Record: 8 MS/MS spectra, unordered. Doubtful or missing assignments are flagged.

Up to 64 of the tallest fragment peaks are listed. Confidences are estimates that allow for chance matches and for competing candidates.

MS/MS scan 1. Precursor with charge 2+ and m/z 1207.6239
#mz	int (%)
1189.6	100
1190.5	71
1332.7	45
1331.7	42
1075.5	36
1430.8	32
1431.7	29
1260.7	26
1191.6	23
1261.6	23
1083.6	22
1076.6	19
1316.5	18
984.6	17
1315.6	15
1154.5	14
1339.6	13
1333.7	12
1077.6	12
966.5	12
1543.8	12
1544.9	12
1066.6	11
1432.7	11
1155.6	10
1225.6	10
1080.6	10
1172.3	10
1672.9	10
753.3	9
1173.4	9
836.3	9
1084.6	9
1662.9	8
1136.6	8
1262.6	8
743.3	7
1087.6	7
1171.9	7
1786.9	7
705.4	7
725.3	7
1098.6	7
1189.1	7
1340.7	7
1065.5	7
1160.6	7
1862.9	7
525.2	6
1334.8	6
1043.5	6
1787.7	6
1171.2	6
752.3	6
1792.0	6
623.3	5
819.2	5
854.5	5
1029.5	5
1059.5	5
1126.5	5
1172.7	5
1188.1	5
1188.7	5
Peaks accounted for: 623.3 -> y6, 752.3 -> y7 +E, 1075.5 -> y10 +PLL, 1189.6 -> y11 +N, 1260.7 -> y12 +A, 1331.7 -> y13 +A, 1430.8 -> y14 +V, 1543.8 -> y15 +I, 836.3 -> y16++ +Q, 1786.9 -> y17 +D, 743.3 -> b7, 984.6 -> b9 +QI, 1083.6 -> b10 +V, 1154.5 -> b11 +A, 1225.6 -> b12 +A, 1339.6 -> b13 +N, 1662.9 -> b16 +PLL, 1792.0 -> b17 +E, 1862.9 -> b18 +A, 725.3 -> b7-H2O, 854.5 -> b8-NH3, 966.5 -> b9-H2O, 1065.5 -> b10-H2O, 1066.6 -> b10-NH3, 1136.6 -> b11-H2O, 1076.6 -> y10 M+1, 1084.6 -> b10 M+1, 1155.6 -> b11 M+1, 1190.5 -> y11 M+1, 1261.6 -> y12 M+1, 1340.7 -> b13 M+1, 1431.7 -> y14 M+1, 1544.9 -> y15 M+1, 1787.7 -> y17 M+1
Candidates, best first:
1) IQGSLEDQIVAANPLLEAYGNAK [0.99]
PTMs: none
Mass error: -6.5 ppm
Order taken from the database: I1-E6, P14-L16, Y19-K23

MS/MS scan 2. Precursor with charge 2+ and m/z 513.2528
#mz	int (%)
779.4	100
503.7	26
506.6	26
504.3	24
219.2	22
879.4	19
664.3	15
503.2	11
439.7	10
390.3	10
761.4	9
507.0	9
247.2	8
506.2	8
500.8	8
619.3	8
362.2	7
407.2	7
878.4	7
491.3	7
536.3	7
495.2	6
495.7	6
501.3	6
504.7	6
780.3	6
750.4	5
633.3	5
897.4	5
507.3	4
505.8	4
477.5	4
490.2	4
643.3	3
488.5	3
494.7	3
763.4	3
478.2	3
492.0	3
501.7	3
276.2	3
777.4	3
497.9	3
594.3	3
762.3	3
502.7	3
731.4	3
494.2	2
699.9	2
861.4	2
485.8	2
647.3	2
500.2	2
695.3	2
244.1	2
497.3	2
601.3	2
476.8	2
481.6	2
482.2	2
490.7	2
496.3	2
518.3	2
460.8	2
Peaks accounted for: 276.2 -> y2 +EK, 407.2 -> y3 +M, 536.3 -> y4 +E, 664.3 -> y5 +K, 779.4 -> y6 +D, 878.4 -> y7 +V, 439.7 -> y7++, 247.2 -> b2 +FV, 362.2 -> b3 +D, 490.2 -> b4 +K, 619.3 -> b5 +E, 750.4 -> b6 +M, 879.4 -> b7 +E, 518.3 -> y4-H2O, 647.3 -> y5-NH3, 761.4 -> y6-H2O, 601.3 -> b5-H2O, 219.2 -> a2, 390.3 -> y6++ or y3-NH3, 504.3 -> parent-H2O++, 780.3 -> y6 M+1
Candidates, best first:
1) FVDKEMEK [0.98]
PTMs: none
Mass error: +1.1 ppm
Order taken from the database: none

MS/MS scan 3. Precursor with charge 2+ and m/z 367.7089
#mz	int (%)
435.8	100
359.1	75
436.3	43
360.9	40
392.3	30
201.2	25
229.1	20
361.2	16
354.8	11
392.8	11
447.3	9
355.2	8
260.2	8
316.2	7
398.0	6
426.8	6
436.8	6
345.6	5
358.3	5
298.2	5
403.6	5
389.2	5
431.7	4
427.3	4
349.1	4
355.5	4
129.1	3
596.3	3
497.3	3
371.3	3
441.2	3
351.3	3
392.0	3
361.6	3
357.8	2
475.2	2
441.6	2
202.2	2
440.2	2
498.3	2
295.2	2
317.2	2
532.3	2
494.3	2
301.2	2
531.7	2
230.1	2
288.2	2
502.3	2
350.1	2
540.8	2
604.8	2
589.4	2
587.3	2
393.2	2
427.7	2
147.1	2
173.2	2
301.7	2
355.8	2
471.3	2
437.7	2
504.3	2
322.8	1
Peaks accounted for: -
Candidates, best first: unidentified

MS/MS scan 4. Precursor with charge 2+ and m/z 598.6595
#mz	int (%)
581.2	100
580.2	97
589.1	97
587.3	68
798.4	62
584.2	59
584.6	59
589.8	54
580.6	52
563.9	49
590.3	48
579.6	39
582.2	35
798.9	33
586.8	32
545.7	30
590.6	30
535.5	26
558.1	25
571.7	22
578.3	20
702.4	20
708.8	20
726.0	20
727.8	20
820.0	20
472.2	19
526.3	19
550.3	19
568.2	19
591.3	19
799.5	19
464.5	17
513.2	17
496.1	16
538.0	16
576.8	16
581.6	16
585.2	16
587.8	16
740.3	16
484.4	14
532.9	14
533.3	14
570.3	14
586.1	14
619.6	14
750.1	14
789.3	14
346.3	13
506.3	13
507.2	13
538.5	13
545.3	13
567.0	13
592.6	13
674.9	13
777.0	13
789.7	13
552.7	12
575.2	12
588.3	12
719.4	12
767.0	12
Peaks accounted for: -
Candidates, best first: unassigned

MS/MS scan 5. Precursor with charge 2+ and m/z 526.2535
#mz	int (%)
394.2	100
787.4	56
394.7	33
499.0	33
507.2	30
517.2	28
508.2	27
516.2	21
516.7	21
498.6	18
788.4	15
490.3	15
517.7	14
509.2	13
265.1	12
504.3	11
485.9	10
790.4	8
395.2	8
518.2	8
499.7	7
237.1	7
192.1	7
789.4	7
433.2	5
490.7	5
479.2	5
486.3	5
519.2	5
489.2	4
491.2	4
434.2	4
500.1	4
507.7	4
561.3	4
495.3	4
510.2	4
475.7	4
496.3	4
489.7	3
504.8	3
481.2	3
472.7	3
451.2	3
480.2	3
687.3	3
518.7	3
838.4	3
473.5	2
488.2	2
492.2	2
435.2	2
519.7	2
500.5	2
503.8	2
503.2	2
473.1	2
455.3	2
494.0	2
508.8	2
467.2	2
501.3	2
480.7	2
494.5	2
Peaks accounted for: -
Candidates, best first: unidentified

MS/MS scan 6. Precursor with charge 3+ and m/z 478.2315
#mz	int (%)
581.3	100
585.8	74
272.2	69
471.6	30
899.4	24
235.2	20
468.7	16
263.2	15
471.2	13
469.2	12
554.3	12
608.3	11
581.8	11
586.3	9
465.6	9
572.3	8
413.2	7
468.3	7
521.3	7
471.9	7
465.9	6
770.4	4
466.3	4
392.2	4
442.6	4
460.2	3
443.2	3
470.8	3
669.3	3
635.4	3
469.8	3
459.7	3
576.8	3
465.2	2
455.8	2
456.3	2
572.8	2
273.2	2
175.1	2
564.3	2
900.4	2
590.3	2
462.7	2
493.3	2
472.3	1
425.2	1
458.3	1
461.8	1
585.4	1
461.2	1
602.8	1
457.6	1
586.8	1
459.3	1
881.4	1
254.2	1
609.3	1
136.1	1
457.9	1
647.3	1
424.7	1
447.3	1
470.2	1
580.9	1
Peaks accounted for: 272.2 -> y2 +PR, 413.2 -> y7++, 471.2 -> y8++ +D, 521.3 -> y9++ +T, 585.8 -> y10++ +E, 635.4 -> y11++ +V, 263.2 -> b2 +YV, 392.2 -> b3 +E, 608.3 -> b5 +TD, 581.3 -> b10++, 576.8 -> y10-H2O++, 572.3 -> b10-H2O++, 235.2 -> a2, 465.2 -> a4, 609.3 -> b5 M+1
Candidates, best first:
1) YVETDPANRDPR [0.98]
PTMs: none
Mass error: -1.1 ppm
Order taken from the database: P6-D10, P11-R12

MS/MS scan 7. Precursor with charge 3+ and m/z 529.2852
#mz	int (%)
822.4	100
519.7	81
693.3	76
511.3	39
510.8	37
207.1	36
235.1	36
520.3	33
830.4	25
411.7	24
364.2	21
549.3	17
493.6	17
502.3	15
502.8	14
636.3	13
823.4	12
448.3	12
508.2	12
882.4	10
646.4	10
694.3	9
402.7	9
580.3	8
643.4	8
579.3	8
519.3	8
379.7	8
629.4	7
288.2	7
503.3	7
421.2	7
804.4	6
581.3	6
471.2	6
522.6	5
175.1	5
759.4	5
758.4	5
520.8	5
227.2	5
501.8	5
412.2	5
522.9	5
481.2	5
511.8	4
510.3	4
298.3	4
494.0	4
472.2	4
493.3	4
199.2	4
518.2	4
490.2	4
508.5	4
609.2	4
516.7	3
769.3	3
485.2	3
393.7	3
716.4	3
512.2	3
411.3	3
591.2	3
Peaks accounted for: -
Candidates, best first: none found

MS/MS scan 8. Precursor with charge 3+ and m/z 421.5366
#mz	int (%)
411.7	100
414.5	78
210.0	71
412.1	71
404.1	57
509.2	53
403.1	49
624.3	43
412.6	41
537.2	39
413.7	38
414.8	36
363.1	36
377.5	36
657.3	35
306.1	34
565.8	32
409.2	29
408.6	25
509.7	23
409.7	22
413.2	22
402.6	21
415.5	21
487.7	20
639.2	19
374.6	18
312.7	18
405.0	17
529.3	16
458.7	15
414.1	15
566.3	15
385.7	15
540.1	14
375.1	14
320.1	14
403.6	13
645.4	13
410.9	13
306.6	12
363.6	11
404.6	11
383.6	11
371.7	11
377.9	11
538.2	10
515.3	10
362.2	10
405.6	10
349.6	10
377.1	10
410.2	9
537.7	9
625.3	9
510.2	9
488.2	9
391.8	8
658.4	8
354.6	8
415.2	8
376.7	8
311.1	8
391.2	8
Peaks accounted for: 409.2 -> y3 +YVK, 537.2 -> y4 +Q, 624.3 -> y5 +S, 312.7 -> y5++, 362.2 -> y6++ +V, 540.1 -> b5, 639.2 -> b6 +V, 320.1 -> b6++, 363.6 -> b7++ +S, 509.2 -> b9++ +QY, 391.2 -> y3-H2O, 311.1 -> b6-H2O++, 354.6 -> b7-H2O++, 625.3 -> y5 M+1
Candidates, best first:
1) SEHGEVSQYVK [0.90]
PTMs: none
Mass error: -4.7 ppm
Order taken from the database: S1-E5, V10-K11

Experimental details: Adult wild-type Medaka were either sham-exposed or acutely exposed to 0.5 Gy of caesium-137 gamma radiation, then dissected 24 h later into carcasses, organs and intestines. Tissue proteomes were compared by SDS-PAGE lane fractionation, in-gel tryptic digestion and LC-MS/MS to find radiation-responsive proteins. Peptides were generated by digestion with trypsin. Expect fragment mass errors of up to 0.5 m/z.